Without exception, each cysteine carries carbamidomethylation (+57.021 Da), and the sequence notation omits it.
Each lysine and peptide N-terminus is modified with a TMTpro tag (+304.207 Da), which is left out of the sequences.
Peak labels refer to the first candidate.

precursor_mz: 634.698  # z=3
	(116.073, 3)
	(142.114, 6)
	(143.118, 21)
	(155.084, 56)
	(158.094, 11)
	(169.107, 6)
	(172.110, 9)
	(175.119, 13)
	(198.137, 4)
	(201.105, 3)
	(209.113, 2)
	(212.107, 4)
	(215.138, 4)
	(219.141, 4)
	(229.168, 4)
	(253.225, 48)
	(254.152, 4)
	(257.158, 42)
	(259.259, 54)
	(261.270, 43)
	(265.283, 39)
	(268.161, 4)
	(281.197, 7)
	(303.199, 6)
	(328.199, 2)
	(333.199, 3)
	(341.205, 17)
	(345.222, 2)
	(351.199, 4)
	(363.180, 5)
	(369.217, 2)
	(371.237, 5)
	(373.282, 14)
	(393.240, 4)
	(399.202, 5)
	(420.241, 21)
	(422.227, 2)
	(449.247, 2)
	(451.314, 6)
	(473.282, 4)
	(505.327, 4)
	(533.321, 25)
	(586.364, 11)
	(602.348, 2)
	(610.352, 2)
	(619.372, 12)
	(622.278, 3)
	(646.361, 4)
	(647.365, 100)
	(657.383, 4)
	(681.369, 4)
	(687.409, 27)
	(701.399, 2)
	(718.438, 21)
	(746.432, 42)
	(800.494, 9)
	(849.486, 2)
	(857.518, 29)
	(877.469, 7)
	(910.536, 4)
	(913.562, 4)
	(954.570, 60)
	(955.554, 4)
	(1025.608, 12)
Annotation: 175.12 -> y1, 345.22 -> y3, 473.28 -> y4, 586.36 -> y5, 687.41 -> y6, 800.49 -> y7, 857.52 -> y8, 954.57 -> y9, 1025.61 -> y10, 420.24 -> b1, 533.32 -> b2, 647.37 -> b3, 746.43 -> b4, 877.47 -> b5, 158.09 -> y1-NH3, 257.16 -> y2-NH3, 328.20 -> y3-NH3, 505.33 -> a2, 619.37 -> a3, 718.44 -> a4, 215.14 -> internal LT, 399.20 -> internal VMAP, 610.35 -> internal PGLTIQ
Top candidate: DLNVMAPGLTIQAVR (99%)
Mods: only the fixed ones; Formula: C77[13C]7H145N21[15N]2O24S; Intensity explained: 52%; Cleavages seen: 13 of 14; Observed mass: 1901.072 Da; Residues whose order the peaks leave open: A13-V14

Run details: The sample is from Cricetulus griseus. The study examines how S-sulfocysteine, a cysteine derivative used in feeds, is taken up and metabolized by antibody-producing CHO-K1 GS cells during a fed-batch process. Cells fed cysteine or S-sulfocysteine were sampled over culture days for metabolomics and TMT-based proteomics. These runs are high-pH fractions of one TMT-multiplexed day-10 proteome sample. Experimental condition: run type: fraction series; strain: CHO-K1 GS; material: cells; extract: tryptic peptides, high pH reversed-phase fraction; fraction: fraction 3. The sample was digested using trypsin. The data come from timsTOF Pro.